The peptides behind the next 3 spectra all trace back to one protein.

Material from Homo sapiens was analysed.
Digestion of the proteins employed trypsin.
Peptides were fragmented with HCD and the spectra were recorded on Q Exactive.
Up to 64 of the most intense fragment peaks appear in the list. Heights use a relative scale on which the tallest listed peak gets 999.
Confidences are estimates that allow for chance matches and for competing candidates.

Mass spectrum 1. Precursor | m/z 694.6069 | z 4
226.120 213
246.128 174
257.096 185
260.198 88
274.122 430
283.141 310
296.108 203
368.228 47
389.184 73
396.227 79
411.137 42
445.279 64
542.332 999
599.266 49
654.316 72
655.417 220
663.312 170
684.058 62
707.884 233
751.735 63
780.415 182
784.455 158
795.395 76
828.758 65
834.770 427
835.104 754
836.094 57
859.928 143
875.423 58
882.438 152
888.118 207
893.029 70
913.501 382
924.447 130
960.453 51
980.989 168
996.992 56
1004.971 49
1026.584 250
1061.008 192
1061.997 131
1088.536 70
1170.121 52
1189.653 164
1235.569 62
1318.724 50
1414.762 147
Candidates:
#1 LC[Carbamidomethyl]YSSDHEKLKPQYLEELPGQLK [99%]
Fragment annotation: int PQ at 226.120, a2 at 246.128, y2 at 260.198, b2 at 274.122, int PGQ at 283.141, int PQY at 389.184, int LPGQ at 396.227, int C[Carbamidomethyl]YS at 411.137, y4 at 445.279, y5 at 542.332, y6 at 655.417, y17+++ at 684.058, y12++ at 707.884, y20+++ at 780.415, y7 at 784.455, y21+++ at 834.770, y21+++ M+1 at 835.104, b14++ at 875.423, y22+++ at 888.118, y8 at 913.501, y9 at 1026.584, b17++ at 1061.008, y20++ at 1170.121, y10 at 1189.653, y12 at 1414.762

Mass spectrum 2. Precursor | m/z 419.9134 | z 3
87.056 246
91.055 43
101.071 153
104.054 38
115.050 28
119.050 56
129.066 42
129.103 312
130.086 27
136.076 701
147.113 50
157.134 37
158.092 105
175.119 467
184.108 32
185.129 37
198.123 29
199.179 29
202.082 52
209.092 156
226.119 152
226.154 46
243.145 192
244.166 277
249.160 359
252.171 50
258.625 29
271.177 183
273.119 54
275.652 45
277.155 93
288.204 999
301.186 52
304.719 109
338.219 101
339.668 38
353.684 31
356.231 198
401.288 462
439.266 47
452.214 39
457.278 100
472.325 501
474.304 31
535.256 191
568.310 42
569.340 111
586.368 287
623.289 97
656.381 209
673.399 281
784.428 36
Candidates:
#1 NKITQSNAILR [99%]
Fragment annotation: a1 at 87.056, imm Q at 101.071, int AI-CO at 157.134, y1-NH3 at 158.092, y1 at 175.119, int AI at 185.129, int SN at 202.082, b2-NH3 at 226.119, b2 at 243.145, y2-NH3 at 271.177, int SNA at 273.119, y2 at 288.204, b3-H2O at 338.219, b3 at 356.231, y3 at 401.288, b4-H2O at 439.266, b4 at 457.278, y4 at 472.325, b5-NH3 at 568.310, y5-NH3 at 569.340, y5 at 586.368, y6-NH3 at 656.381, y6 at 673.399, y7-NH3 at 784.428

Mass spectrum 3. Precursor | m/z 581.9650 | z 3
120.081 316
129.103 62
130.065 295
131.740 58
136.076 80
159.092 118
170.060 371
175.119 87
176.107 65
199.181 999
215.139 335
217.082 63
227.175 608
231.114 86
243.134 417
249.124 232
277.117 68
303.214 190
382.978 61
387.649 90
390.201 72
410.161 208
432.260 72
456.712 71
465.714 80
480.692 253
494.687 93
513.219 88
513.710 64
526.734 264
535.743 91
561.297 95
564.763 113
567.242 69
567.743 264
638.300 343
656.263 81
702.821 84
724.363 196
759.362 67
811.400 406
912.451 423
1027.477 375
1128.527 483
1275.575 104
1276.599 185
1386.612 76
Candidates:
#1 LLLEFTDTSYEEKR [99%]
Fragment annotation: imm F at 120.081, imm Y at 136.076, y1 at 175.119, a2 at 199.181, int LE-CO at 215.139, int TD at 217.082, b2 at 227.175, int FT-H2O at 231.114, int LE at 243.134, int FT at 249.124, int EF at 277.117, y2 at 303.214, int LEF at 390.201, y3 at 432.260, y4 at 561.297, y9++ at 564.763, y10++ at 638.300, y11++ at 702.821, y5 at 724.363, y12++ at 759.362, y6 at 811.400, y7 at 912.451, y8 at 1027.477, y9 at 1128.527, y10 at 1275.575, y11-H2O at 1386.612

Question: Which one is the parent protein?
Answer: Glutathione S-transferase Mu 3 (GSTM3, P21266).

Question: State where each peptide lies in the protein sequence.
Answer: LLLEFTDTSYEEKR (23-36), NKITQSNAILR (72-82), LCYSSDHEKLKPQYLEELPGQLK (118-140).

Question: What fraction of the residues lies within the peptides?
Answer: Coverage = 48/225 residues = 21%.